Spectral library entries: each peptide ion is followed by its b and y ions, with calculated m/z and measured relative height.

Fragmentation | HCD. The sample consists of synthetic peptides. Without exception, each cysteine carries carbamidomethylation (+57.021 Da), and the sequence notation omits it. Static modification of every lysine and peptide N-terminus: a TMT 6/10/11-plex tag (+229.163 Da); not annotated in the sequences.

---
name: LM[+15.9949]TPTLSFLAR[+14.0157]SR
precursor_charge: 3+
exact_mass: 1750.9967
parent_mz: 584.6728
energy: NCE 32
mz: [175.12,262.15,343.25,382.23,425.75,482.29,503.30,581.34,591.34,616.39,631.86,688.39,705.38,763.46,789.44,850.49,902.52,989.55]
intensity: [0.330,0.120,0.320,0.130,0.160,0.070,0.200,1.000,0.330,0.120,0.120,0.090,0.140,0.090,0.400,0.130,0.090,0.090]
ann: ["y(1)","y(2)","b(1)","y(6)^2","y(7)^2","y(8)^2","y(4)","y(10)^2","b(3)","y(5)","y(11)^2","b(4)","y(12)^2","y(6)","b(5)","y(7)","b(6)","b(7)"]

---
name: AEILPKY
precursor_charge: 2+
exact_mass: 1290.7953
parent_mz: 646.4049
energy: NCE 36
mz: [182.08,301.21,430.25,539.34,543.33,555.87,636.39,656.42,749.48,753.47,862.56,991.60]
intensity: [0.010,0.110,0.410,0.050,0.480,0.140,1.000,0.700,0.250,0.020,0.090,0.120]
ann: ["y(1)","b(1)","b(2)","y(2)","b(3)","b(6)^2","y(3)","b(4)","y(4)","b(5)","y(5)","y(6)"]

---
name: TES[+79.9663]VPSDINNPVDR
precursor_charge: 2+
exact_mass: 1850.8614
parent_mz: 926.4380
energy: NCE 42
mz: [175.12,290.15,331.22,460.26,486.27,714.35,827.44,942.46,1126.55,1225.62]
intensity: [1.000,0.070,0.300,0.390,0.280,0.040,0.430,0.030,0.180,0.050]
ann: ["y(1)","y(2)","b(1)","b(2)","y(4)","y(6)","y(7)","y(8)","y(10)","y(11)"]

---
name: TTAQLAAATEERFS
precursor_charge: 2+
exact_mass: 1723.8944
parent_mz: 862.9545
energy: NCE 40
mz: [253.12,331.22,409.22,432.27,503.30,538.26,631.36,667.30,736.90,744.45,768.35,810.43,815.48,839.39,886.52,910.43,957.56,981.46,1058.60,1094.55,1187.65,1222.61,1293.64,1316.69,1394.69]
intensity: [0.110,0.510,0.390,0.450,0.420,0.510,1.000,0.040,0.100,0.460,0.060,0.010,0.460,0.070,0.270,0.120,0.130,0.170,0.040,0.110,0.030,0.070,0.080,0.020,0.080]
ann: ["y(2)","b(1)","y(3)","b(2)","b(3)","y(4)","b(4)","y(5)","b(12)^2","b(5)","y(6)","b(13)^2","b(6)","y(7)","b(7)","y(8)","b(8)","y(9)","b(9)","y(10)","b(10)","y(11)","y(12)","b(11)","y(13)"]

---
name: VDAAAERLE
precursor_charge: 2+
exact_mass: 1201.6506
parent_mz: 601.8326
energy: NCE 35
mz: [148.06,261.14,329.24,417.25,444.27,471.76,515.30,528.31,586.34,617.33,657.38,688.36,759.40,786.42,874.43]
intensity: [0.120,0.170,0.320,0.350,0.840,1.000,0.300,0.200,0.560,0.060,0.580,0.110,0.950,0.340,0.390]
ann: ["y(1)","y(2)","b(1)","y(3)","b(2)","b(7)^2","b(3)","b(8)^2","b(4)","y(5)","b(5)","y(6)","y(7)","b(6)","y(8)"]